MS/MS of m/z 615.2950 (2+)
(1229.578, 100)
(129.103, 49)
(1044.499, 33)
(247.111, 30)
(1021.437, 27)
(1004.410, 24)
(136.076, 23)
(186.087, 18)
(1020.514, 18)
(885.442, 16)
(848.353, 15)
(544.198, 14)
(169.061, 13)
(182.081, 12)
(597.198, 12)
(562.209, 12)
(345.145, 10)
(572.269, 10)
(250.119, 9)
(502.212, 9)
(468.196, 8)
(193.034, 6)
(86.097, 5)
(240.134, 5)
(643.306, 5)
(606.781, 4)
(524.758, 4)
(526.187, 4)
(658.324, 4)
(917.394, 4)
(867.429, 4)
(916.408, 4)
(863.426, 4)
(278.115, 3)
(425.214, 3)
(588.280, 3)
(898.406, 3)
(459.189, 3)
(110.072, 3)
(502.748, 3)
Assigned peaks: y1 182.081 | y2 345.145 | y3 459.189 | y5 658.324 | y7 916.408 | y8 1044.499 | b2 186.087 | b5 572.269 | b6 643.306 | b8 885.442 | b9 2+ 524.758 | b2-NH3 169.061 | b4-H2O 425.214 | b8-H2O 867.429 | p-NH3 2+ 606.781 | p 1229.578 | imm. Y 136.076
Likeliest peptide: GQKEEAKNYY
ID confidence: 0.99
Mods: none
Calculated monoisotopic mass: 1228.5724 Da
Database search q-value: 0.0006
Protein's organism: Homo sapiens
Order taken from the database: G1-Q2

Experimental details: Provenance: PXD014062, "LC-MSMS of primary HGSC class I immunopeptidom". The sample was obtained from Homo sapiens. The sample: material: ovarian tumor tissue; clinical group: high-grade serous ovarian carcinoma; extract: MHC class I immunoprecipitated peptides (W6/32). Enzyme: none (no digestion step). Instrument: Q Exactive HF.